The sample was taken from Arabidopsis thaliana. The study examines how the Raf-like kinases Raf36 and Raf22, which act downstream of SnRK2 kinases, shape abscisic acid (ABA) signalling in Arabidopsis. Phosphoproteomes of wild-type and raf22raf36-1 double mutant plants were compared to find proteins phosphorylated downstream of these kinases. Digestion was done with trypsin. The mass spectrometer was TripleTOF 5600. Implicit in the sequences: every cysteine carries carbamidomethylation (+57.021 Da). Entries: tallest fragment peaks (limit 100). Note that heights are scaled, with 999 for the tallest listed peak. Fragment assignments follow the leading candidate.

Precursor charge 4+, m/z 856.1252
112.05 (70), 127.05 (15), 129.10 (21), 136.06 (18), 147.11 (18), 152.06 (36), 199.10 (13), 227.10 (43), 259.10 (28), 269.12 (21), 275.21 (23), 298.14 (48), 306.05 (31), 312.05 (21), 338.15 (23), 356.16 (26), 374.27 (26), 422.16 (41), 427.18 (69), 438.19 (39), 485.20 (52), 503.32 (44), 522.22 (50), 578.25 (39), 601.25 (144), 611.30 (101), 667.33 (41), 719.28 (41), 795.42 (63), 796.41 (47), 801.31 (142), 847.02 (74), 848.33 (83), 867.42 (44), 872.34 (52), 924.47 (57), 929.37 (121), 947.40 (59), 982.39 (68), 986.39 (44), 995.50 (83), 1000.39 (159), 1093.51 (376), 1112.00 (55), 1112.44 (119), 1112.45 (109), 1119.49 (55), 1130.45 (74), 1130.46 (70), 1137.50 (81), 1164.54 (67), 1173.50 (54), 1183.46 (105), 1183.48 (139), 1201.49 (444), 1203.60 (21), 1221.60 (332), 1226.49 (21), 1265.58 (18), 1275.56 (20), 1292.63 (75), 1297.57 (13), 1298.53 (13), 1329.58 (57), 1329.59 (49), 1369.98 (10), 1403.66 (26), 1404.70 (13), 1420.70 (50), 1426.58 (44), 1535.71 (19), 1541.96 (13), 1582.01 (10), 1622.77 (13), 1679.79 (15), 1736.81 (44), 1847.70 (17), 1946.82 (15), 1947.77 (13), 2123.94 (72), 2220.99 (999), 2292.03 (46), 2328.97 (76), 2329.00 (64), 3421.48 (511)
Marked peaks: 147.11 -> y1; 275.21 -> y2; 374.27 -> y3; 503.32 -> y4; 795.42 -> y6; 924.47 -> y7; 995.50 -> y8; 1221.60 -> y10; 611.30 -> y10^2; 1292.63 -> y11; 1420.70 -> y12; 1535.71 -> y13; 1622.77 -> y14; 1679.79 -> y15; 1736.81 -> y16; 2123.94 -> y21; 2220.99 -> y22; 2292.03 -> y23; 1275.56 -> y27^2; 872.34 -> b9; 929.37 -> b10; 986.39 -> b11; 522.22 -> b12^2; 1130.46 -> b13; 1201.49 -> b14; 601.25 -> b14^2; 1298.53 -> b15; 129.10 -> y1-H2O; 1203.60 -> y10-H2O; 1403.66 -> y12-NH3; 1137.50 -> y23-H2O^2; 1112.44 -> b13-H2O; 1183.48 -> b14-H2O; 1173.50 -> a14; 3421.48 -> parent; 227.10 -> internal PE; 259.10 -> internal GGSG; 269.12 -> internal PGGG; 298.14 -> internal APE; 356.16 -> internal PGGGS; 422.16 -> internal EYE; 427.18 -> internal PEAE; 485.20 -> internal PGGGSE; 719.28 -> internal PEAEYE
Proposed sequence: IGEHM(+15.99)SGGSGGGSAPGGGSEGGSDQAPEAEYEEVKK, 99%
Modified residues: oxidation on M5
Calculated mass: 3420.4648 Da
Matched intensity: 66%
Bond coverage: 21 of 35
Order not fixed by the main ion series: I1-S9, G16-E20, P27-E28, Y31-E32